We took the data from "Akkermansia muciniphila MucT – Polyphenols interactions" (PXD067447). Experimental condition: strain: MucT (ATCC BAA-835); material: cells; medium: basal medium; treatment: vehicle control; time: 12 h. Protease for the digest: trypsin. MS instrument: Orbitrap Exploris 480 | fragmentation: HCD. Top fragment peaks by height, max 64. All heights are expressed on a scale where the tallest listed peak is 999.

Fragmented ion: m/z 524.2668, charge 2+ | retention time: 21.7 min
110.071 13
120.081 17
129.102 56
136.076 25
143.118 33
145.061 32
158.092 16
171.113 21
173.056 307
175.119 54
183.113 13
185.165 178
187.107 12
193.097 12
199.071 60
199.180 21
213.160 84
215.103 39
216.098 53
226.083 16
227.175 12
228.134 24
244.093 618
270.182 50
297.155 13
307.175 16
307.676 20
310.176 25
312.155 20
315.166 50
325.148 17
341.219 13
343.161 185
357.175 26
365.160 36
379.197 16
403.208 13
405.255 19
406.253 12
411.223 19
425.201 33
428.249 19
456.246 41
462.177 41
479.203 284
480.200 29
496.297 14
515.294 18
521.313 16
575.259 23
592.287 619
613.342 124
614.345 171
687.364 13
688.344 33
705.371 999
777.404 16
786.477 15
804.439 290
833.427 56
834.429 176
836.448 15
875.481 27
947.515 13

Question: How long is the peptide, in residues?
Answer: It has 10 residues.

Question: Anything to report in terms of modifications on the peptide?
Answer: None.

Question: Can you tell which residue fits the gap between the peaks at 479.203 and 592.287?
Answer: Observed 113.084, residue mass 113.084, matched to leucine or isoleucine (L/I).

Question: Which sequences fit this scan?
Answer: DGAVLINCSR (firm)

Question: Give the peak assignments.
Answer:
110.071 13 none
120.081 17 none
129.102 56 none
136.076 25 none
143.118 33 internal AV-CO
145.061 32 a(2)
158.092 16 y(1)-NH3
171.113 21 internal AV
173.056 307 b(2)
175.119 54 y(1)
183.113 13 none
185.165 178 none
187.107 12 none
193.097 12 none
199.071 60 none
199.180 21 internal LI-CO
213.160 84 none
215.103 39 none
216.098 53 a(3)
226.083 16 b(3)-H2O
227.175 12 internal LI
228.134 24 internal IN
244.093 618 b(3)
270.182 50 none
297.155 13 none
307.175 16 none
307.676 20 none
310.176 25 none
312.155 20 none
315.166 50 a(4)
325.148 17 b(4)-H2O
341.219 13 internal LIN
343.161 185 b(4)
357.175 26 none
365.160 36 y(3)
379.197 16 none
403.208 13 none
405.255 19 none
406.253 12 none
411.223 19 none
425.201 33 none
428.249 19 a(5)
456.246 41 b(5)
462.177 41 y(4)-NH3
479.203 284 y(4)
480.200 29 none
496.297 14 none
515.294 18 none
521.313 16 none
575.259 23 y(5)-NH3
592.287 619 y(5)
613.342 124 none
614.345 171 none
687.364 13 y(6)-H2O
688.344 33 y(6)-NH3
705.371 999 y(6)
777.404 16 none
786.477 15 none
804.439 290 y(7)
833.427 56 none
834.429 176 none
836.448 15 none
875.481 27 y(8)
947.515 13 none
Probably mixed in: VIGYPIGGNR, charge 2, m/z 523.29; its peaks: b(2) 213.160, b(3) 270.182, y(4) 403.208, y(6) 613.342, y(8) 833.427